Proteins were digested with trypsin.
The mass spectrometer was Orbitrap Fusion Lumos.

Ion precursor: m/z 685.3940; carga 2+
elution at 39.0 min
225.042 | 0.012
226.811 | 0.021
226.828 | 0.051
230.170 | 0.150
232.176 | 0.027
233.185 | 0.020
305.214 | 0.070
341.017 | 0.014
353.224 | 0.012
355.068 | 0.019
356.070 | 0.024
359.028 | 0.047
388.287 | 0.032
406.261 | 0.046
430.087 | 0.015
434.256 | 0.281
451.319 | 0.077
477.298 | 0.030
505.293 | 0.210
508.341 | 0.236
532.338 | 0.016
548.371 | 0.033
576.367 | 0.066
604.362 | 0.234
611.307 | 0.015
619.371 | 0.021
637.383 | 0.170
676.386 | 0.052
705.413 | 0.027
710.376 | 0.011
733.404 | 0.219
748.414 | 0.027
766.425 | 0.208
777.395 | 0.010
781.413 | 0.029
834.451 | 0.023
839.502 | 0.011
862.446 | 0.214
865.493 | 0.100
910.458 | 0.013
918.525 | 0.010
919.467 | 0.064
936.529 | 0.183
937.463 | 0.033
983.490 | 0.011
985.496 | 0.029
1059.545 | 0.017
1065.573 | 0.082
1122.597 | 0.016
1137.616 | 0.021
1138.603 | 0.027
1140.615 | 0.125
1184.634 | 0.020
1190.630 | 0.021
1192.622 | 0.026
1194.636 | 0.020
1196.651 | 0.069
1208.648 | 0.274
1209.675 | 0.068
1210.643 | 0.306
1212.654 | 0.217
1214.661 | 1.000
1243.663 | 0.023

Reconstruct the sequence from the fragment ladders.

The 2+ precursor at m/z 685.3940 corresponds to a neutral mass of 1368.773 Da.

y ladder, starting at 19.018 for water plus a proton, read from the C-terminus:
y1 451.319: +432.301 = K(+304.21)
y2 508.341: +57.022 = G
y3 637.383: +129.042 = E
y4 766.425: +129.042 = E
y5 865.493: +99.068 = V
y6 936.529: +71.036 = A
Remaining mass between the last y ion and MH+: 433.25 = E with the terminal +304.21

b series, read from the N-terminus, beginning at a proton (1.007):
b1 434.256: +433.249 = E with the terminal +304.21
b2 505.293: +71.037 = A
b3 604.362: +99.069 = V
b4 733.404: +129.042 = E
b5 862.446: +129.042 = E
b6 919.467: +57.021 = G
Between the last b ion and the whole peptide (MH+ - H2O): 432.30 = K(+304.21)

The peptide assignment is [+304.2071]-EAVEEGK[+304.2071], for which the calculated mass is 1368.775 Da.

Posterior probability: 0.99
Marked peaks: 305.21 tag ion, 406.26 a1, 434.26 b1, 451.32 y1, 477.30 a2, 505.29 b2, 508.34 y2, 576.37 a3, 604.36 b3, 619.37 y3-18, 637.38 y3, 676.39 precursor-18(2+), 705.41 a4, 733.40 b4, 748.41 y4-18, 766.43 y4, 834.45 a5, 862.45 b5, 865.49 y5, 918.53 y6-18, 919.47 b6, 936.53 y6